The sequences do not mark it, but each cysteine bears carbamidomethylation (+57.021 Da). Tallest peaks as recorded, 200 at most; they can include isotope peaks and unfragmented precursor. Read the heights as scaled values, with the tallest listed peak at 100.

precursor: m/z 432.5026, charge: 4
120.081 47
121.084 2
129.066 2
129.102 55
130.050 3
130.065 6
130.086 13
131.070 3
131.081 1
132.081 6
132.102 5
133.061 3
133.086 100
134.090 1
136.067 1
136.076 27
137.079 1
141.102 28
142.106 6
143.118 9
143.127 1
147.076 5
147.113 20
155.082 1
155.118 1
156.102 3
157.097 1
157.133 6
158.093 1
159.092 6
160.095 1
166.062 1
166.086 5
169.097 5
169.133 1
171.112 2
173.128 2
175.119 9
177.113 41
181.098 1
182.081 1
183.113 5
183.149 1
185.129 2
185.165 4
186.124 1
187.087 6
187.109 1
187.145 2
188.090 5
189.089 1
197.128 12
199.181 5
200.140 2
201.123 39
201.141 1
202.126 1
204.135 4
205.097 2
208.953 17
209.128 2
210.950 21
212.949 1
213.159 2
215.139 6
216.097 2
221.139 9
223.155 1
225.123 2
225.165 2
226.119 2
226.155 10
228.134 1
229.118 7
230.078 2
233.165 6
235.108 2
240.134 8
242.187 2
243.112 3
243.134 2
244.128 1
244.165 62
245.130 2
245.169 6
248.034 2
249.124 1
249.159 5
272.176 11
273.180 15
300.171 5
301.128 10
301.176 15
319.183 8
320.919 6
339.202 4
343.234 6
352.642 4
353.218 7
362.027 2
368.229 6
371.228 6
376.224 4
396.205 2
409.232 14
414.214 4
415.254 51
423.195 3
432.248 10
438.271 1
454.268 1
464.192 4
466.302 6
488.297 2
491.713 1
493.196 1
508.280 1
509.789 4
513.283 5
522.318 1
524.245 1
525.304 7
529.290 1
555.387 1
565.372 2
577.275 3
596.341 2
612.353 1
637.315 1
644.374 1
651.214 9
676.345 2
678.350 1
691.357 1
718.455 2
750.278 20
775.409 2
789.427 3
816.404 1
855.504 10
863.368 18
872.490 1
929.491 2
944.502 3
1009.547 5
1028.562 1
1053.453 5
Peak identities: y1 +K 147.113 | y2 +P 244.165 | y3 +V 343.234 | y5 +LV 555.387 | y6 +Y 718.455 | y7 +H 855.504 | y8^2 +Y 509.789 | b2 +DI 229.118 | b4 +KP 454.268 | b5 +A 525.304 | b6 +A 596.341 | b8 +LY 872.490 | b9 +H 1009.547 | y1-H2O 129.102 | y1-NH3 130.086 | y2-H2O 226.155 | b3-H2O 339.202 | b5-NH3 508.280 | a2 201.123 | internal PAA 240.134 | internal PAAL 353.218 | internal KPAA 368.229 | internal YLV 376.224 | internal LYH 414.214 | internal YHY 464.192 | internal HYLV 513.283 | internal LYHY 577.275 | imm Y 136.076 | imm Y M+1 137.079 | a2 M+1 202.126 | y2 M+1 245.169
Peptide call: DIKPAALYHYLVVPK
Assignment confidence: 99%
Alternative assignments: none found
PTMs: none | Monoisotopic mass: 1725.9818 Da | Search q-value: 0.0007 | Protein match: Adenosine 5'-monophosphoramidase HINT3 (Hint3, Q9CPS6) | Precursor neutral mass: 1725.981 Da

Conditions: The sample material stems from Mus musculus. Recorded for this sample: strain: NOD; material: pancreatic islets. Proteolytic enzyme: trypsin. Analysis was carried out on timsTOF. Peaks come from MaxQuant's processed lists, in which most multiply charged fragments are given as 1+.